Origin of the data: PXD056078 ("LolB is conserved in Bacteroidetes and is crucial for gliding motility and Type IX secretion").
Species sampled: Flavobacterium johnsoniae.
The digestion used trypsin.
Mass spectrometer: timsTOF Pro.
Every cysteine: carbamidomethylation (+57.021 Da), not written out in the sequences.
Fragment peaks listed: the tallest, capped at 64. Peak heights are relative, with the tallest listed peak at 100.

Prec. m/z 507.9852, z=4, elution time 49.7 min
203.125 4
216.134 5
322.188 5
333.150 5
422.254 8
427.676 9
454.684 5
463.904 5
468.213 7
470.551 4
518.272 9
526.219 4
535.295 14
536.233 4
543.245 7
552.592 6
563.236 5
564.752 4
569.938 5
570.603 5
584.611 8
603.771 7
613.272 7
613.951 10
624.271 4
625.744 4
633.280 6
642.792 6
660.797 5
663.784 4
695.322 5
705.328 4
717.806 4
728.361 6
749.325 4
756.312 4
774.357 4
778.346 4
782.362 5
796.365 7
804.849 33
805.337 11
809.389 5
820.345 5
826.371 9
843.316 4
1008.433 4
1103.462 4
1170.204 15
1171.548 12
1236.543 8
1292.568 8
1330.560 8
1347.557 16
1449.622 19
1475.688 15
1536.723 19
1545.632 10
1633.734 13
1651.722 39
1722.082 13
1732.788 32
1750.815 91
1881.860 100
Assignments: y16 = 1881.860 | y15 = 1750.815 | y14 = 1651.722 | y15-H2O = 1732.788 | b12 = 1347.557 | y4 = 535.295 | y14-H2O = 1633.734 | y14 2+ = 826.371 | y4-NH3 = 518.272 | y2 = 322.188
Possible peptides: {"FMVDQVTSTSVNFNVFR plus a calcium ion in place of two protons (+37.947 Da), site not determined": "very weak, 25%"}
Measured neutral mass: 2027.912 Da